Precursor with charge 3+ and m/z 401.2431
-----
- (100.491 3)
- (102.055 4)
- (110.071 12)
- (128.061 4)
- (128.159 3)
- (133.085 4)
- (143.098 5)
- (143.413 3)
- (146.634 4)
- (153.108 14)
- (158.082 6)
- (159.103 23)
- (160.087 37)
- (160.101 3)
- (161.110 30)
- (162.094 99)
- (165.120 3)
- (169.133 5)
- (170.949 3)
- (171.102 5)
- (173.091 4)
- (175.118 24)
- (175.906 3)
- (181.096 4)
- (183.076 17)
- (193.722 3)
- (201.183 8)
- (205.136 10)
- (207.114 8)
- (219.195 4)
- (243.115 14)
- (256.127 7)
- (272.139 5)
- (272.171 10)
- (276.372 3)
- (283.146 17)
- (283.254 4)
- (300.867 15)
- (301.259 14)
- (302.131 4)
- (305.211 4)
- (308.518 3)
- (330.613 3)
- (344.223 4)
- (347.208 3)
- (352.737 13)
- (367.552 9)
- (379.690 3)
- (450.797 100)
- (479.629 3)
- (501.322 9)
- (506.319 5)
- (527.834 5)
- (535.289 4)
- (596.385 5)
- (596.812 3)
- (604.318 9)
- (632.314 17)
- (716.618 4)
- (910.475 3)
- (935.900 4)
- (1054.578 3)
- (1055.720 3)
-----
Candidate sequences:
1. [Acetyl]-SATPVK[iTRAQ8plex]PR (95%)
Elemental formula: C46[13C]7H92N15[15N]O15
Protein: Phosphomannomutase (PTTT1_LOCUS18833, A0A8J9S4Z1)
Species: Phaeodactylum tricornutum
Observed mass: 1200.707 Da
Ions assigned:
| m/z | ion |
|---|---|
| 102.055 | a1+ |
| 173.091 | a2+ |
| 175.118 | y1+ |
| 183.076 | b2-H2O+ |
| 272.171 | y2+ |
| 300.867 | y5+++ |
| 302.131 | b3+ |
| 305.211 | intact tag |
| 344.223 | y3-NH3++ |
| 352.737 | y3++ |
| 450.797 | y5++ |
| 501.322 | y6++ |
| 527.834 | y7-H2O++ |

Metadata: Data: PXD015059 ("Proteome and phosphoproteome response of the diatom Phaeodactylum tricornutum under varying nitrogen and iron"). Source species: Phaeodactylum tricornutum. Experimental condition: material: cells. For digestion, trypsin was used. What were the spectra measured on? LTQ Orbitrap Velos.